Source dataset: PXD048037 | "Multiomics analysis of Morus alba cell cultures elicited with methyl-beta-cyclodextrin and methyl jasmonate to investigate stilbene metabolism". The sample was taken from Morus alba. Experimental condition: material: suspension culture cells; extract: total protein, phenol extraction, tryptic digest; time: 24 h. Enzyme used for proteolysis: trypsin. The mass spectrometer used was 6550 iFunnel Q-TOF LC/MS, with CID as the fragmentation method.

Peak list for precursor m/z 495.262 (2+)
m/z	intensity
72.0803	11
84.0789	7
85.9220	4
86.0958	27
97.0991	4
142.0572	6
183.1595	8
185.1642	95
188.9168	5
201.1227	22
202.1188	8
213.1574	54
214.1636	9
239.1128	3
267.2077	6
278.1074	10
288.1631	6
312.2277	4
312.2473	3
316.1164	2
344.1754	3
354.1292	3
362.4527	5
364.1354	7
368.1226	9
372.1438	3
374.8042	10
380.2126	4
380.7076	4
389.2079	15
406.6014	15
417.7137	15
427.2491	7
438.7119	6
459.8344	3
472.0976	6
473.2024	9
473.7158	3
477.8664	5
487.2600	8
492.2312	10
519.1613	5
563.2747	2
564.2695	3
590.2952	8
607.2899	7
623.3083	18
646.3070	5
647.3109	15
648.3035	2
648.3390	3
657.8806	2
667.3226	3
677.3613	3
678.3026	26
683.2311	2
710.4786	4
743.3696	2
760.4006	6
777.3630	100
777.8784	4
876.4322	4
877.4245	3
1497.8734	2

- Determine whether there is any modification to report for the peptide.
  No, nothing to report.

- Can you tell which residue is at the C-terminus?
  Lysine, symbol K.

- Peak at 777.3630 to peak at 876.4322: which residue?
  Observed difference: 99.0692. Matching residue: valine (V). Residue mass: 99.0684.

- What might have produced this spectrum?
  LVVDAETDK [0.98]

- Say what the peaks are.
  777.36: y7
185.16: a2
213.16: b2
86.10: imm L/I
678.30: y6
72.08: imm V
492.23: y4
427.25: b4
438.71: y8 2+
876.43: y8
312.23: b3
563.27: y5
316.12: int DAE

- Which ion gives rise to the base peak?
  The peak at m/z 777.3630 is assigned to y7, which represents the last 7 residues (VDAETDK), charge 1+.

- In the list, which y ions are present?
  y4, y5, y6, y7 and y8.